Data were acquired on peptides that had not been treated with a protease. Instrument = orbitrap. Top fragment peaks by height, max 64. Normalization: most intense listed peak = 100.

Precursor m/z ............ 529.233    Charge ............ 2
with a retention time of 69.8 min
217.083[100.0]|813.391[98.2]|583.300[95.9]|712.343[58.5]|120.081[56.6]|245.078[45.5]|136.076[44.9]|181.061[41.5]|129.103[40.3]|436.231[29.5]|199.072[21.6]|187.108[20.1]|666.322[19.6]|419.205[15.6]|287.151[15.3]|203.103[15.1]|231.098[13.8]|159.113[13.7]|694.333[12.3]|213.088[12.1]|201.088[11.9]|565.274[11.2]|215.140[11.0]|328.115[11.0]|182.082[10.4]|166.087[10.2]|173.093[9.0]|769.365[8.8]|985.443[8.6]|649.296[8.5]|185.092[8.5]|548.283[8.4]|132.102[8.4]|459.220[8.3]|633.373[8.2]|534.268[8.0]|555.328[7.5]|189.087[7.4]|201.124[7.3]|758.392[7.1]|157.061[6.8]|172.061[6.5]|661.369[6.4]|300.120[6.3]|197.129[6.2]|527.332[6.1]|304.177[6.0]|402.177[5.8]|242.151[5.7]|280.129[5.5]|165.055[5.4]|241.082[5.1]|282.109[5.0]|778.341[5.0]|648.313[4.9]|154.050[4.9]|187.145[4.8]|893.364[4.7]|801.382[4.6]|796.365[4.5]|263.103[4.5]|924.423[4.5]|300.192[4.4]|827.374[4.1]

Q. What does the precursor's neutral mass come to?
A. With 1.00728 as the proton mass, (m/z − 1.00728) × 2 = 1056.451 Da.

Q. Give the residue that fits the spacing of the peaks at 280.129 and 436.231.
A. gap=156.102; residue=arginine (R); residue mass=156.101

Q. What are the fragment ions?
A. imm F 120.081, y1 166.087, int(ET-CO) 203.103, int(ET-H2O) 213.088, a2 217.083, int(ET) 231.098, b2 245.078, y2-NH3 263.103, y2 280.129, int(FR) 304.177, b3-H2O 328.115, y3-NH3 419.205, y3 436.231, int(TEFR) 534.268, y4 583.300, y5-H2O 694.333, y5 712.343, b6 778.341, y6-NH3 796.365, y6 813.391, y7-H2O 924.423

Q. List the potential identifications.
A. DETEFRNF
Est. probability: 0.99

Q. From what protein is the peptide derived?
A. RNA transcription, translation and transport factor protein (RTRAF, Q9Y224), residues 21 to 28.